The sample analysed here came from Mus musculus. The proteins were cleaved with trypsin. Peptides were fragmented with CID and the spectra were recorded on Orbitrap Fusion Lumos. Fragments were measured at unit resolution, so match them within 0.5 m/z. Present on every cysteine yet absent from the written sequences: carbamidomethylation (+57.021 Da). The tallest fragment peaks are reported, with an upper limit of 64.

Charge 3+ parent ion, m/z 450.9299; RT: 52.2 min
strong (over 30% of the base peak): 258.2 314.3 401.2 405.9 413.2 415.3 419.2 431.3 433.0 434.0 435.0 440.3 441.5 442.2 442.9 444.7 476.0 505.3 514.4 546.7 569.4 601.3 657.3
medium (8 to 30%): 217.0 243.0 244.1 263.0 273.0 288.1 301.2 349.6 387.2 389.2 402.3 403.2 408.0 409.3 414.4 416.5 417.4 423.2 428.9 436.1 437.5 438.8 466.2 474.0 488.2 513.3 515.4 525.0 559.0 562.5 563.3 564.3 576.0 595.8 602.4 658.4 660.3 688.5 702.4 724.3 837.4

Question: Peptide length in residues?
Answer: 12 residues.

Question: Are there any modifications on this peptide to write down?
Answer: No reportable modification.

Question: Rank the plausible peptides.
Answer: AEEHSVAILLLR
Confidence: near certain

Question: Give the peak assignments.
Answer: {"y2": 288.1, "y3": 401.2, "y4": 514.4, "y5²⁺": 314.3, "y6²⁺": 349.6, "y8²⁺": 442.9, "y10²⁺": 576.0, "b7": 724.3, "b8": 837.4, "b8²⁺": 419.2, "b9²⁺": 476.0, "y4+i": 515.4}

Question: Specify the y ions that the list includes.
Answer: y2, y3, y4, y5, y6, y8 and y10.

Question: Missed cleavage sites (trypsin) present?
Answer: No missed cleavages.

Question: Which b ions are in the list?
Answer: b7, b8 and b9.